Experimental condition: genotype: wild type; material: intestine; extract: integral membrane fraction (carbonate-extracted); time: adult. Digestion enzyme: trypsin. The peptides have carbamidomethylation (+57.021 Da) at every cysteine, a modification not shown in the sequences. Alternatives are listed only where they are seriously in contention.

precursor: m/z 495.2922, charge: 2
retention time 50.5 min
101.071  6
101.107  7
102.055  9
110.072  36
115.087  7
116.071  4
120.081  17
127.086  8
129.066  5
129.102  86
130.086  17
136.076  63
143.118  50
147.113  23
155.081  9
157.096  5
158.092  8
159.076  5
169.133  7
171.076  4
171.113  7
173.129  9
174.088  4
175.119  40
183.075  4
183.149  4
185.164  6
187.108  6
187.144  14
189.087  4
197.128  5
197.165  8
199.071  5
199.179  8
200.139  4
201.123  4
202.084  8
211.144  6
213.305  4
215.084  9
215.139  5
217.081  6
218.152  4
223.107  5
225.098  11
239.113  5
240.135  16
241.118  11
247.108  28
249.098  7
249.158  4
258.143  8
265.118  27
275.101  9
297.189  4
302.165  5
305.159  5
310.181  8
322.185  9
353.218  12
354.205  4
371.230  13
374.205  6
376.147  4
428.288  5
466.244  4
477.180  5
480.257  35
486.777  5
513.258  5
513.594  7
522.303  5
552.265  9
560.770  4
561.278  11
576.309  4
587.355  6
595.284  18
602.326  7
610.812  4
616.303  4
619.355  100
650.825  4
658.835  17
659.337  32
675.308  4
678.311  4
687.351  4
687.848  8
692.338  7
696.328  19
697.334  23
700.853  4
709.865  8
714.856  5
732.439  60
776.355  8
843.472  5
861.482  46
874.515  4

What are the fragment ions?
101.107 = a1, 102.055 = Imm-E, 136.076 = Imm-Y, 158.092 = y1-NH3, 175.119 = y1, 240.135 = b2-H2O, 241.118 = b2-NH3, 258.143 = b2, 310.181 = y5++, 353.218 = b3-H2O, 354.205 = b3-NH3, 371.230 = b3, 374.205 = int PLY, 486.777 = parent-NH3++, 522.303 = y4, 602.326 = y5-NH3, 619.355 = y5, 732.439 = y6, 843.472 = y7-H2O, 861.482 = y7

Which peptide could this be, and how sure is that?
KELPLYAR
ID confidence: 0.99